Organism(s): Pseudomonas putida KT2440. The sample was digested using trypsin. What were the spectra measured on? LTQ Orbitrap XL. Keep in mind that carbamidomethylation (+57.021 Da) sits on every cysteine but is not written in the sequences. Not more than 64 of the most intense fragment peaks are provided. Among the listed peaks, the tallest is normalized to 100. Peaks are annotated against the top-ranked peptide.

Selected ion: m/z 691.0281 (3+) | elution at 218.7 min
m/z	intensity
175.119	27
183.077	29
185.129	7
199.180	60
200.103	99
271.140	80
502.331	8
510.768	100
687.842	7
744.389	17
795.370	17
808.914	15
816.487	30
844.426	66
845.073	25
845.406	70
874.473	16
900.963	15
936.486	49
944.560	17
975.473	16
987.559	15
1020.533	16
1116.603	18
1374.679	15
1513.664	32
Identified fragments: 175.12 y1 | 183.08 b2-17 | 185.13 internal AL | 200.10 b2 | 271.14 b3 | 687.84 y12(2+) | 744.39 y13(2+) | 808.91 y14(2+) | 844.43 y15(2+) | 874.47 y8 | 900.96 y16(2+) | 936.49 y17(2+) | 987.56 y9 | 1116.60 y10 | 1374.68 y12
First choice: AQALAEIEQ[+0.9840]ELNSAKDALR, 95%
Chemical formula: C87H147N25O33
Precursor error: +1.5 ppm
Share of listed intensity explained: 55%
Bond coverage: 10 of 18
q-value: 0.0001
Source protein: ATP synthase subunit b (atpF, Q88BX0)
Protein positions: 103-121
Taxon: Pseudomonas putida
Measured neutral mass: 2070.062 Da
Order not shown by the fragments: A1-Q2, E8-Q9, N12-L18